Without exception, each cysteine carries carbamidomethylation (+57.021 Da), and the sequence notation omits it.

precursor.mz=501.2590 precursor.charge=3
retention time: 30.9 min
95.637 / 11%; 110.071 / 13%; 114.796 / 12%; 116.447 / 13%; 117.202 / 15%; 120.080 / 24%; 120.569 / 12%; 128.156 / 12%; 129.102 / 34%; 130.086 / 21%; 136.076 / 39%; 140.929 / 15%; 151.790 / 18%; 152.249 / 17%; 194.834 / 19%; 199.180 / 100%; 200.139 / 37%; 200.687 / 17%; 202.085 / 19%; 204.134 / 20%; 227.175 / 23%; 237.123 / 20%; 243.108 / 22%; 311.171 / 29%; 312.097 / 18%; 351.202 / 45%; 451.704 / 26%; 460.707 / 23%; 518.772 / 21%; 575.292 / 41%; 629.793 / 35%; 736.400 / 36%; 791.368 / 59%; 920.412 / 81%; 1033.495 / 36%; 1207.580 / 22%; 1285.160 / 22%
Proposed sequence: LLQNIESESHFGK (confidence 99%)
Modified residues: none | Chemical formula: C66H104N18O22 | Calculated monoisotopic mass: 1500.7573 Da | Precursor error: -1.4 ppm | Explained intensity: 59% | Backbone bonds with an ion: 7 of 12 | From protein: Membrane protein insertase YidC (yidC, A0A2D3L8E2) | Neutral mass: 1500.755 Da
Marked peaks: 110.071 = imm. H, 120.080 = imm. F, 129.102 = y1-H2O, 130.086 = y1-NH3, 199.180 = a2, 204.134 = y2, 227.175 = b2, 243.108 = internal QN, 351.202 = y3, 451.704 = y8-H2O++, 460.707 = y8++, 575.292 = y5, 629.793 = y11-NH3++, 791.368 = y7, 920.412 = y8, 1033.495 = y9

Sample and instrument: The sample was taken from Prevotella intermedia ATCC 25611 = DSM 20706. The sample: strain: ATCC 25611; medium: brain-heart infusion and tryptic soy broth with hemin, vitamin K and cysteine; time: 24 h growth. The protease here was trypsin. The measurements were made on Orbitrap Fusion Lumos.